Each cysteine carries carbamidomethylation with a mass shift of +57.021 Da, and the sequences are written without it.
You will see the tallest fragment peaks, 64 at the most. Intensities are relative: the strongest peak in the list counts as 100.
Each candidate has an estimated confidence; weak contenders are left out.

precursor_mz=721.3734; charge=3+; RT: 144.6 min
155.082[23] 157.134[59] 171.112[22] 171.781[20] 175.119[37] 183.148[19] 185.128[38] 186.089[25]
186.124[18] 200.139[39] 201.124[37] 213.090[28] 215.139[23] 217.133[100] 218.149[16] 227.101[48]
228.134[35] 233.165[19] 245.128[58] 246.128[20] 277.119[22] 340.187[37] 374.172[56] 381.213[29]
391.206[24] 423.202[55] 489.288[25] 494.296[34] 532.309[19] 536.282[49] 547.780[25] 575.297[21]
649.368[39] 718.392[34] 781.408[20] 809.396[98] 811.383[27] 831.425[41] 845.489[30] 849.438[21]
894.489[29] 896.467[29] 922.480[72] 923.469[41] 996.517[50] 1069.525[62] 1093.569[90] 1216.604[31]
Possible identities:
1) AVDHILCLFPFEPEIYAK (0.99)
Theoretical neutral mass: 2161.0918 Da
Error: +3.0 ppm
Protein match: Lipid-A-disaccharide synthase (lpxB, Q1LNE5)
Protein's organism: Cupriavidus metallidurans
Stretches of unproven order: A1-V2, D3-H4, E12-E14, A17-K18
Peaks accounted for: y2 +AK (218.149); y3 +Y (381.213); y4 +I (494.296); y7 +EPE (849.438); y8 +F (996.517); y9 +P (1093.569); b2 +AV (171.112); b4 +DH (423.202); b5 +I (536.282); b6 +L (649.368); b7 +C (809.396); b8 +L (922.480); y2-H2O (200.139); y2-NH3 (201.124); y7-H2O (831.425); a8 (894.489); PEI internal (340.187); PFE internal (374.172)

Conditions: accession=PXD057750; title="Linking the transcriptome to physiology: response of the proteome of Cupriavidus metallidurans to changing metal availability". The specimen is from Cupriavidus metallidurans CH34. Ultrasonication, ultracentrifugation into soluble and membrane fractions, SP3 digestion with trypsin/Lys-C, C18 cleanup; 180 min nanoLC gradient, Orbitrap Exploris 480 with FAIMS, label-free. Sample conditions: medium: Tris-buffered mineral salt medium with sodium gluconate. Proteolysis was carried out with trypsin. Spectra were recorded on Orbitrap Exploris 480 using HCD fragmentation.